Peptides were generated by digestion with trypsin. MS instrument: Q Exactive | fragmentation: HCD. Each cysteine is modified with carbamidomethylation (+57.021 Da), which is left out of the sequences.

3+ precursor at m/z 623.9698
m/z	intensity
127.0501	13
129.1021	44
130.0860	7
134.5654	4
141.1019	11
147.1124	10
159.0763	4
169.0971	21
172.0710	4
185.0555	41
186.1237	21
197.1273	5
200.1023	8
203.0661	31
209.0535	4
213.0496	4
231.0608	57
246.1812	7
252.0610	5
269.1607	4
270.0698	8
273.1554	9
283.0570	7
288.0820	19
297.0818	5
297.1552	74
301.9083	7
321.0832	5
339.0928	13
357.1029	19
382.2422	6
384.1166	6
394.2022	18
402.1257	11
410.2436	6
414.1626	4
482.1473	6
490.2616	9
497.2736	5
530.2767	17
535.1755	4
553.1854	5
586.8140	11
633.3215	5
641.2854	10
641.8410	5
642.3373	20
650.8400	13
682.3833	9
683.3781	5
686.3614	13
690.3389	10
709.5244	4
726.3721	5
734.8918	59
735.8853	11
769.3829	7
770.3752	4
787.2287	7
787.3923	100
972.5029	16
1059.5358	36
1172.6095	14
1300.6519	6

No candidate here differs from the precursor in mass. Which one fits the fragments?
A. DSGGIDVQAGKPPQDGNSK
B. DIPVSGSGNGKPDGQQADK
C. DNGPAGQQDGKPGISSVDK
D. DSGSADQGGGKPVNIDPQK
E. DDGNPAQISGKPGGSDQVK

The peptide is DDGNPAQISGKPGGSDQVK (E). For the b and y ions, the match counts are 2 for A, 1 for B, 1 for C, 2 for D and 17 for E.

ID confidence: 0.99
Identified fragments:
129.10: y1-H2O
130.09: y1-NH3
141.10: int PA-CO
147.11: y1
169.10: int PA
172.07: int GN
186.12: int GK
200.10: int AQ
203.07: a2
213.05: b2-H2O
231.06: b2
246.18: y2
270.07: b3-H2O
273.16: int SGK
288.08: b3
297.16: int PAQ
384.12: b4-H2O
394.20: y8++
402.13: b4
414.16: int PGGSD
482.15: b5-NH3
497.27: int PAQIS
530.28: y11++
553.19: b6-NH3
586.81: y12++
633.32: y6
641.84: y13-H2O++
642.34: y13-NH3++
650.84: y13++
686.36: y14++
690.34: y7
726.37: y15-NH3++
734.89: y15++
769.38: y8-H2O
770.38: y8-NH3
787.39: y8
972.50: y10
1059.54: y11
1172.61: y12